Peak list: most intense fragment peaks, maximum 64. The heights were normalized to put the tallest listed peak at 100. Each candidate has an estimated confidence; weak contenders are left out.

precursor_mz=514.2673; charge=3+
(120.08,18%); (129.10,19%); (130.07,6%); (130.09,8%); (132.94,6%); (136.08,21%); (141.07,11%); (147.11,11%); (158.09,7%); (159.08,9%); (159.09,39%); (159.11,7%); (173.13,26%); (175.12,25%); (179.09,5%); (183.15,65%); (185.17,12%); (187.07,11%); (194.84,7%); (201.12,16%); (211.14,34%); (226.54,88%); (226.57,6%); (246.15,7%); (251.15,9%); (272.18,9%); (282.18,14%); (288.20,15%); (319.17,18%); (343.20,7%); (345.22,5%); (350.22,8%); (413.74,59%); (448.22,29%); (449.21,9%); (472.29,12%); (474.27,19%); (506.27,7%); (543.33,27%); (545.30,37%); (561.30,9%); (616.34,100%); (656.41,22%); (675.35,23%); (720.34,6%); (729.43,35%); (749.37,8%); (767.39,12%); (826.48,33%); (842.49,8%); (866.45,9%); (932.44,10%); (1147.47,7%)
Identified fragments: imm. W 159.09; y4 448.22; a2 173.13; y1 175.12; y6 675.35; y3 319.17; b2 201.12; b7 767.39; b8 866.45; y5 561.30; b7-H2O 749.37; y1-NH3 158.09; int(ATAV) 343.20
Peptide candidates:
* SLWHATAVNIESGR [0.99]
Formula: C67H105N21O21 | Calculated mass: 1539.7794 Da | Error: +0.4 ppm | Intensity explained: 22% | Protein match: Uncharacterized protein (FOMPIDRAFT_1047647, S8EH59) | Order taken from the database: S1-L2, W3-A7, S12-G13

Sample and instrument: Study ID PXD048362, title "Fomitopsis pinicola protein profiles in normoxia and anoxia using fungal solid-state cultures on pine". Species of origin: Fomitopsis pinicola. The peptides come from proteins digested with trypsin. Note that the instrument was Orbitrap Exploris 480.